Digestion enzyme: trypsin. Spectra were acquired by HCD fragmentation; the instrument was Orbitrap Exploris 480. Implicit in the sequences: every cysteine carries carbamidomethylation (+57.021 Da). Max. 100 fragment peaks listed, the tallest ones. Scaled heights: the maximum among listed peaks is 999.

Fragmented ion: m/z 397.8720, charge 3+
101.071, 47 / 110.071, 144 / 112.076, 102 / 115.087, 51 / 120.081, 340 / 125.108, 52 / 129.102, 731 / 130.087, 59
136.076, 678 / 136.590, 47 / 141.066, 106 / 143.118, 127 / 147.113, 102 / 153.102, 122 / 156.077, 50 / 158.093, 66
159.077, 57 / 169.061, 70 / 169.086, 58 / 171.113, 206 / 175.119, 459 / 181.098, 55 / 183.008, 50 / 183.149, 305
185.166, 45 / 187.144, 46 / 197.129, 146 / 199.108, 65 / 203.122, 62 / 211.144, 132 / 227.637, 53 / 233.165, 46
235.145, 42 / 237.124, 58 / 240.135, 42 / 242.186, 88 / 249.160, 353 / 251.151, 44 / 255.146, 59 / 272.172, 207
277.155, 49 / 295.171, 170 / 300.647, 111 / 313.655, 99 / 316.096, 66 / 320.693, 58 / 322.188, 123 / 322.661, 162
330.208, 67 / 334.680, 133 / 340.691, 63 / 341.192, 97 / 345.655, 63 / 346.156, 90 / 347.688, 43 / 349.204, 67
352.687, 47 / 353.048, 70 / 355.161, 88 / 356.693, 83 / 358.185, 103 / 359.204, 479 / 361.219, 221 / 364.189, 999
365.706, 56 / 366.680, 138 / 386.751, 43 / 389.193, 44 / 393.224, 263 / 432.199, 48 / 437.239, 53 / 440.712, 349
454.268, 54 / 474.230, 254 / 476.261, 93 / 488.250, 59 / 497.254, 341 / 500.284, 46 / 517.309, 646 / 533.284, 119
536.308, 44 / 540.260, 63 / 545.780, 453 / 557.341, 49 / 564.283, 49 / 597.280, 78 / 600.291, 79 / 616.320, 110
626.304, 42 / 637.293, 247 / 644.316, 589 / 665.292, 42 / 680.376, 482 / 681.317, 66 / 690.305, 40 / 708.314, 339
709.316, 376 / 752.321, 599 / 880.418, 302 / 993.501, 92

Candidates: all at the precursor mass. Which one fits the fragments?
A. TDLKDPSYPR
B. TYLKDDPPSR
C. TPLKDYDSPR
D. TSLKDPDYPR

Candidate C. b and y ions matched: 4 for A, 3 for B, 13 for C and 4 for D.

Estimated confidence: near certain
Matched peaks: 136.076 = immonium Y, 136.590 = y2++, 158.093 = y1-NH3, 171.113 = a2, 175.119 = y1, 181.098 = b2-H2O, 199.108 = b2, 255.146 = y2-NH3, 272.172 = y2, 341.192 = y3-H2O, 359.204 = y3, 364.189 = y9+++, 432.199 = y7-NH3++, 440.712 = y7++, 454.268 = PLKD internal, 474.230 = y4, 488.250 = y8-H2O++, 497.254 = y8++, 545.780 = y9++, 637.293 = y5, 752.321 = y6, 880.418 = y7, 993.501 = y8